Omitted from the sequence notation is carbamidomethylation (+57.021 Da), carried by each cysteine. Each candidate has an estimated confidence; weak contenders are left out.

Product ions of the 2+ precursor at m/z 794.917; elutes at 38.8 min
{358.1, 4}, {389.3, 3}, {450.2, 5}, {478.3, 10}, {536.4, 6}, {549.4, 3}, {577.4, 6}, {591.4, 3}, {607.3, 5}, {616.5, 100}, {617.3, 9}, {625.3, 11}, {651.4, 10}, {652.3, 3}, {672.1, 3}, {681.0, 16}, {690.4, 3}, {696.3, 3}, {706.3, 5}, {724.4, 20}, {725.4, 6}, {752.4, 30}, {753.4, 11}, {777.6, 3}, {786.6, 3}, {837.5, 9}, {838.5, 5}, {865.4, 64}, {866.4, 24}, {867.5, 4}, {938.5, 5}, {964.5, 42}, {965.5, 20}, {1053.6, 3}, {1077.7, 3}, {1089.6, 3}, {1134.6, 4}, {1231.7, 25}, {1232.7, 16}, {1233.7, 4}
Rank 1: LDEPGLVITDFVDR
Confidence: very high, 99%
PTMs: none; Backbone bonds with an ion: 10 of 13; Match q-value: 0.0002; Observed mass: 1587.819 Da
Fragment annotation:
b3	358.1
y3	389.3
y4	536.4
b6-H2O	607.3
y11++	616.5
b6	625.3
y5	651.4
y5 isotope	652.3
y12++	681.0
a7	696.3
b7-H2O	706.3
b7	724.4
b7 isotope	725.4
y6	752.4
y6 isotope	753.4
b8	837.5
b8 isotope	838.5
y7	865.4
y7 isotope	866.4
b9	938.5
y8	964.5
y8 isotope	965.5
b10	1053.6
y9	1077.7
y10	1134.6
y11	1231.7
y11 isotope	1232.7

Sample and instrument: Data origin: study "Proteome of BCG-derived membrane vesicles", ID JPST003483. The sample analysed here came from Mycobacterium tuberculosis variant bovis BCG. Digestion of the proteins employed trypsin. The spectra were recorded on LTQ Orbitrap Velos Pro. Fragment tolerance: 0.5 m/z.